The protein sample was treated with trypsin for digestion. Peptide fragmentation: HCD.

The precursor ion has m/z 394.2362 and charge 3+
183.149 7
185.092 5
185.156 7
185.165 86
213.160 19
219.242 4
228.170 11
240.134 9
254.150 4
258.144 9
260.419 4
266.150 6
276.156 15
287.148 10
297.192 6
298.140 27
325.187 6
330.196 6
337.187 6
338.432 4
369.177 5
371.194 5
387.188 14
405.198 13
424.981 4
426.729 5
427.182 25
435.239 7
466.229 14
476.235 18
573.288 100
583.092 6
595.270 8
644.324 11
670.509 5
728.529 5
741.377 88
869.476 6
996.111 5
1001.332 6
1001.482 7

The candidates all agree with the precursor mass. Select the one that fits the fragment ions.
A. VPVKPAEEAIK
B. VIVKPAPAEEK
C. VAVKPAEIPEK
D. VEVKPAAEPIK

The peptide is VIVKPAPAEEK (B).

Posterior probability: 99%
Peak identities: {"a2": 185.165, "b2": 213.160, "VK internal": 228.170, "APA internal": 240.134, "y2-18": 258.144, "PAP internal": 266.150, "y2": 276.156, "y5^2": 287.148, "KPA internal": 297.192, "PAE internal": 298.140, "PAPA internal": 337.187, "APAE internal": 369.177, "y7^2": 371.194, "y3-18": 387.188, "y3": 405.198, "y8-17^2": 426.729, "PAEE internal": 427.182, "y8^2": 435.239, "PAPAE internal": 466.229, "y4": 476.235, "y5": 573.288, "PAPAEE internal": 595.270, "y6": 644.324, "y7": 741.377, "y8": 869.476}